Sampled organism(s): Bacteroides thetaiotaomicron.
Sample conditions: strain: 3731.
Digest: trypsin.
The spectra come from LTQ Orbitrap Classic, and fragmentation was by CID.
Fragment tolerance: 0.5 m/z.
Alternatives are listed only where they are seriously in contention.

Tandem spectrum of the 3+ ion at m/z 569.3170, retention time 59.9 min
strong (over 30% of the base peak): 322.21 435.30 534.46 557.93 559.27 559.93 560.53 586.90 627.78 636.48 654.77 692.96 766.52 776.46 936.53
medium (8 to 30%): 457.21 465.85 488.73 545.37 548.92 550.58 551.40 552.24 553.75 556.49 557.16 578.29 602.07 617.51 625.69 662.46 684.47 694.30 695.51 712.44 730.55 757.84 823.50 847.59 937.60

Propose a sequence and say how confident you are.
1) NKQFVLEANQVIFR (99%)

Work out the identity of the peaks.
b12^2 692.96; b11^2 636.48; y3 435.30; y4 534.46; y2 322.21; b10^2 586.90; b13^2 766.52; y6 776.46; b6 730.55; y9^2 545.37; b5 617.51; b8^2 465.85; y5 662.46; y7 847.59; b6-18 712.44; y8^2 488.73